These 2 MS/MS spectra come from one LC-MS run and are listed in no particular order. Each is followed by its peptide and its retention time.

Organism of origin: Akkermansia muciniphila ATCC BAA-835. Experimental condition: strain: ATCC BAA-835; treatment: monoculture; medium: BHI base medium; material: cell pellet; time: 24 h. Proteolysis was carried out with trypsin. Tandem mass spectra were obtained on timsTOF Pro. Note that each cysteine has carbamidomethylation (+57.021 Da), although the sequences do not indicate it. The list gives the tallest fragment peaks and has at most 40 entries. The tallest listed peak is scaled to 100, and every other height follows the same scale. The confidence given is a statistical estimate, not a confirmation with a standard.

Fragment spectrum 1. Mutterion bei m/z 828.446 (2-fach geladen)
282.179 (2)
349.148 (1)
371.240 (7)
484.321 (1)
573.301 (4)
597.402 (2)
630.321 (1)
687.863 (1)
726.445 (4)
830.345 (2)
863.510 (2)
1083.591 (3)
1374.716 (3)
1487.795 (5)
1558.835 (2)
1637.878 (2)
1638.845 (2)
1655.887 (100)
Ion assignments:
371.240,y3
484.321,y4
597.402,y5
726.445,y6
863.510,y7
1083.591,y9
1374.716,y11
687.863,y11^2+
1487.795,y12
1558.835,y13
282.179,b3
573.301,b5
630.321,b6
1655.887,parent
349.148,internal YQG
Best candidate: PALYQGYHEIIPVR
P(correct): 0.99
Elution time: 17.4 minutes

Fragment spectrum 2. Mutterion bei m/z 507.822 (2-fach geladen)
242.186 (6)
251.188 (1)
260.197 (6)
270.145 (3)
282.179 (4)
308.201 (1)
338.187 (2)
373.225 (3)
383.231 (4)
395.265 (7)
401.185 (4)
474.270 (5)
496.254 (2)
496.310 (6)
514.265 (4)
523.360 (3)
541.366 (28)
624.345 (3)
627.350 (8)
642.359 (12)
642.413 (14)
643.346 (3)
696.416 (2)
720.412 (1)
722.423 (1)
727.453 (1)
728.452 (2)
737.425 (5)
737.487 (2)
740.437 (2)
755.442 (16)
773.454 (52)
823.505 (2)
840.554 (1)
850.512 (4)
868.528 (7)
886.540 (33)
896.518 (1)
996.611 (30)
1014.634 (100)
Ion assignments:
260.197,y2
541.366,y5
642.413,y6
773.454,y7
886.540,y8
242.186,b2
373.225,b3
474.270,b4
642.359,b6
755.442,b7
868.528,b8
624.345,b6-H2O
737.425,b7-H2O
850.512,b8-H2O
727.453,a7
1014.634,parent
270.145,internal TPA
282.179,internal PAL
395.265,internal PALL
401.185,internal MTPA
Best candidate: KLMTPALLK
P(correct): 0.99
Elution time: 16.5 minutes